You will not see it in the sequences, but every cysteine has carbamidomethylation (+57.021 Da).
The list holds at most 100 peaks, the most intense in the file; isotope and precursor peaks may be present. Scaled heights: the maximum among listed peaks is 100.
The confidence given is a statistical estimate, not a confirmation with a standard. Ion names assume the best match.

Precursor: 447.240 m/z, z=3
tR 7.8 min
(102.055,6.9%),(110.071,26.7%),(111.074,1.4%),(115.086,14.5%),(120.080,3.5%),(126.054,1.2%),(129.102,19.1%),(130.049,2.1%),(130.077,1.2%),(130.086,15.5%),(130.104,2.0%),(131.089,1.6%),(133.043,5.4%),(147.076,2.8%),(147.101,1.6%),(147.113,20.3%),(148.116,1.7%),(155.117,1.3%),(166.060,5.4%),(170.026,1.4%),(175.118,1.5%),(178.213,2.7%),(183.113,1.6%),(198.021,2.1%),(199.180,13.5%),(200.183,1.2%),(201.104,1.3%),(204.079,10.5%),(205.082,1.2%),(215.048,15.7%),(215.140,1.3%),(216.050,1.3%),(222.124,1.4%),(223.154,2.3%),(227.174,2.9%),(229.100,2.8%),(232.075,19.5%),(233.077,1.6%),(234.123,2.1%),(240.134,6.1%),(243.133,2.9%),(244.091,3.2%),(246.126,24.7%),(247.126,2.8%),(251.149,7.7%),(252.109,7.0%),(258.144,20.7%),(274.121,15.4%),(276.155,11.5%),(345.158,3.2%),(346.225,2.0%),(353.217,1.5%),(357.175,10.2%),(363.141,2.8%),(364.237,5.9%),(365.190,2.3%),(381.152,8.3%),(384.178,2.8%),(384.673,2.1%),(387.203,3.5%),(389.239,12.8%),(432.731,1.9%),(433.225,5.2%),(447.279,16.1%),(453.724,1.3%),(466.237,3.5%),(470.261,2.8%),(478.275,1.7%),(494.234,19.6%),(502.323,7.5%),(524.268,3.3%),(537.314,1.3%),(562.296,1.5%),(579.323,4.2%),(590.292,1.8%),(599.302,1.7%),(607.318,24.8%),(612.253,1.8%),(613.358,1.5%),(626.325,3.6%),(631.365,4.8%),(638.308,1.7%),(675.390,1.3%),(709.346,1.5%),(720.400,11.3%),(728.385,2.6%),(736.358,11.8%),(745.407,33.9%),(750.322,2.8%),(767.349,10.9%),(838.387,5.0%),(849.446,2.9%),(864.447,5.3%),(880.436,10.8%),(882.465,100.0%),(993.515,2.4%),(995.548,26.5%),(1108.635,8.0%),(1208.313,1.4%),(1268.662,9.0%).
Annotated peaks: 147.113 y1, 276.155 y2, 389.239 y3, 502.323 y4, 631.365 y5, 745.407 y6, 882.465 y7, 995.548 y8, 1108.635 y9, 1268.662 y10, 232.075 b2, 345.158 b3, 709.346 b6, 838.387 b7, 129.102 y1-H2O, 130.086 y1-NH3, 258.144 y2-H2O, 613.358 y5-H2O, 728.385 y6-NH3, 432.731 y7-H2O++, 433.225 y7-NH3++, 626.325 y10-NH3++, 524.268 b9-NH3++, 204.079 a2, 199.180 internal-LI-CO, 215.140 internal-EL-CO, 223.154 internal-IH-CO, 227.174 internal-LI, 243.133 internal-EL, 244.091 internal-NE, 246.126 internal-CL-CO, 251.149 internal-IH, 252.109 internal-HN, 274.121 internal-CL, 357.175 internal-NEL, 363.141 internal-HNE-H2O, 365.190 internal-IHN, 381.152 internal-HNE, 387.203 internal-CLI, 470.261 internal-NELL, 478.275 internal-LIHN, 494.234 internal-IHNE, 102.055 imm(E), 110.071 imm(H), 133.043 imm(C(cam)), 111.074 imm(H) M+1, 131.089 y1-NH3 M+1, 148.116 y1 M+1, 200.183 internal-LI-CO M+1, 205.082 a2 M+1, 233.077 b2 M+1
Possible peptides:
1) ACLIHNELLEK - confident, 99%
Modified residues: only the fixed ones
Formula: C58H98N16O18S
Matched intensity: 71%
Bonds covered: 10 of 10
Neutral mass: 1338.698 Da
Order not fixed by the main ion series: none

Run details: Proteins were digested with trypsin. Spectra from Orbitrap Fusion Lumos.